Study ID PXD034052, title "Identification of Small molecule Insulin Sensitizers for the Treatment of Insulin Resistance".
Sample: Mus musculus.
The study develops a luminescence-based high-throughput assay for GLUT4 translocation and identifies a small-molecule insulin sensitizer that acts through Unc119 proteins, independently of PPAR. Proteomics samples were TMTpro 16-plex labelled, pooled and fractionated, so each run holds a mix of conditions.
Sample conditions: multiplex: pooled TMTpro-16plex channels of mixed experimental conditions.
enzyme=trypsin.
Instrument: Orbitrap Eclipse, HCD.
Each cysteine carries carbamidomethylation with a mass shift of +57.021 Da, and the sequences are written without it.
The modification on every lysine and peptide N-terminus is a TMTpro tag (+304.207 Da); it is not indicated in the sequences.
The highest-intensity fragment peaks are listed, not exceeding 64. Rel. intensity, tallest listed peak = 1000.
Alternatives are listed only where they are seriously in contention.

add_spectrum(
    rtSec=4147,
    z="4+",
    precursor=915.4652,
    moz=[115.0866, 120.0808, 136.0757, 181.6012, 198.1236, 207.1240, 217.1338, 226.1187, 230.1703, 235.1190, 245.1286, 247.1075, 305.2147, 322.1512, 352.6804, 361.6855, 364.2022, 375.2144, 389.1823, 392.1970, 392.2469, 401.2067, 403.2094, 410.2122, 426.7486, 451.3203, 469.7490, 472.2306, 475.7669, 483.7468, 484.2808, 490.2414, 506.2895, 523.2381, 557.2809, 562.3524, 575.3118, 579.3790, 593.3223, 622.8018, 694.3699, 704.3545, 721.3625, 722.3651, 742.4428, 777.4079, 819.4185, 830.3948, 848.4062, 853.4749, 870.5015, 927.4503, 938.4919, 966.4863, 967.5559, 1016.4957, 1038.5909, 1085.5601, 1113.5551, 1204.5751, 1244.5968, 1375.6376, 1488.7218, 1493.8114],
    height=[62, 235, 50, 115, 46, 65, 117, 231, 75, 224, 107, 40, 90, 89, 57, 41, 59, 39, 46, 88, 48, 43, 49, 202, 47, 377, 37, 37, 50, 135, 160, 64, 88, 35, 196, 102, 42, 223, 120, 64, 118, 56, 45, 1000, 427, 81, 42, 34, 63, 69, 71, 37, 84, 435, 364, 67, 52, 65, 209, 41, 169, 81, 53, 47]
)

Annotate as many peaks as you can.
m/z 120.0808: F immonium
m/z 136.0757: Y immonium
m/z 198.1236: int. PQ-28
m/z 207.1240: int. PH-28
m/z 217.1338: int. PF-28
m/z 226.1187: int. PQ
m/z 235.1190: int. PH
m/z 245.1286: int. PF
m/z 305.2147: cleaved tag
m/z 322.1512: int. PHS
m/z 389.1823: int. PQY
m/z 392.1970: int. PFF
m/z 392.2469: b_1
m/z 403.2094: int. PAPH
m/z 451.3203: y_1
m/z 475.7669: y_5-17^2+
m/z 484.2808: y_5^2+
m/z 490.2414: int. PAPHS
m/z 506.2895: b_2
m/z 523.2381: int. PFFM
m/z 562.3524: y_2-17
m/z 575.3118: b_3-18
m/z 579.3790: y_2
m/z 593.3223: b_3
m/z 694.3699: a_4
m/z 704.3545: b_4-18
m/z 722.3651: b_4
m/z 742.4428: y_3
m/z 819.4185: b_5
m/z 853.4749: y_4-17
m/z 870.5015: y_4
m/z 938.4919: a_6
m/z 966.4863: b_6
m/z 967.5559: y_5
m/z 1038.5909: y_6
m/z 1085.5601: a_7
m/z 1113.5551: b_7
m/z 1244.5968: b_8
m/z 1375.6376: b_9
m/z 1488.7218: b_10
m/z 1493.8114: y_10

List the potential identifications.
- SNSEPFFMMISTPAPHSPWTAAPQYQK | near certain

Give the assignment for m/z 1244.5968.
mz=1244.5968; ion=b_8; description=the first 8 residues (SNSEPFFM), charge 1+

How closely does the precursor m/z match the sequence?
Calculation gives m/z 915.4634, hence an error of +2.0 ppm.